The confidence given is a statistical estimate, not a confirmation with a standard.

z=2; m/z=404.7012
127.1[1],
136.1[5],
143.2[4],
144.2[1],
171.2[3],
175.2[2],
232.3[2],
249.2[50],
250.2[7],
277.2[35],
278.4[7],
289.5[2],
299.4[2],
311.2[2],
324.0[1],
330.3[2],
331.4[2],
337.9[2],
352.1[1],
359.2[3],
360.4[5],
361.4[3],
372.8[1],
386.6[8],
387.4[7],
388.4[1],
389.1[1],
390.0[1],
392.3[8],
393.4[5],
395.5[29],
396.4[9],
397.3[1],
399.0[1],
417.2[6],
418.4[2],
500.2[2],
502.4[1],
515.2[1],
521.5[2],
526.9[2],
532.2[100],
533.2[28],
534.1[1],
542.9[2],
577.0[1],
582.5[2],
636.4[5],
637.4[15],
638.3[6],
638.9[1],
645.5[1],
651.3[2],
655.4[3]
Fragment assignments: y2 (232.3) | y3 (360.4) | y4 (417.2) | y5 (532.2) | b2 (277.2) | b3 (392.3) | a2 (249.2) | precursor-H2O 2+ (395.5) | y4 13C (418.4) | y5 13C (533.2)
Likeliest peptide: YIDGQGR
Match confidence: 99%
Elemental formula: C34H53N11O12; Precursor mass error: +0.4 ppm

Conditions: Species listed for the study: Bathymodiolus thermophilus and Bathymodiolus azoricus. Sample conditions: material: gill tissue. Enzymatic digestion was performed using trypsin. Fragment tolerance: 0.5 m/z.